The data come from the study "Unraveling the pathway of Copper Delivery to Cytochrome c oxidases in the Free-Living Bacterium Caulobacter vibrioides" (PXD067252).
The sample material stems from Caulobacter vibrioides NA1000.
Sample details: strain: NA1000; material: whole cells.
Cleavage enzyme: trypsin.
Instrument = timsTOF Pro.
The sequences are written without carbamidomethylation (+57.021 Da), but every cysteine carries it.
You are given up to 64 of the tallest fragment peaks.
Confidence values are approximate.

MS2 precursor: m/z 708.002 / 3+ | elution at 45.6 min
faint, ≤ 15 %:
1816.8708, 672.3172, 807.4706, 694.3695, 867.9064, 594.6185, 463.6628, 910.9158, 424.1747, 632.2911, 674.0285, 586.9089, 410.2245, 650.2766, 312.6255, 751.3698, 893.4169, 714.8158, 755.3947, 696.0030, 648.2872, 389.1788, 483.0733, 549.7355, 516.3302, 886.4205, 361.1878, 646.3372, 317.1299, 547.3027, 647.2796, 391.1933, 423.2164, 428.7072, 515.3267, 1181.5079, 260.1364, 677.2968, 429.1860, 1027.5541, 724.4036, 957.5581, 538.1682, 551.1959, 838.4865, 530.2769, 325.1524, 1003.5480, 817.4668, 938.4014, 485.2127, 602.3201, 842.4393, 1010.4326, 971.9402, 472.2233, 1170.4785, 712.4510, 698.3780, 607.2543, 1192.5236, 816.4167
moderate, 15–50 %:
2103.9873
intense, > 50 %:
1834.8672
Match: TWTTMAQHGDWIFCLVR
Estimated probability: 90%
Also possible: -
Theoretical neutral mass: 2120.9924 Da
Bond coverage: 6 of 16
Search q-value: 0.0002
Protein's organism: Caulobacter vibrioides
Assignments: y4 547.30, y5 694.37, y6 807.47, y12^2+ 751.37, y15 1834.87, b3 389.18, b12^2+ 714.82, y4-NH3 530.28, y15-H2O 1816.87, b4-H2O 472.22, a2 260.14, a3 361.19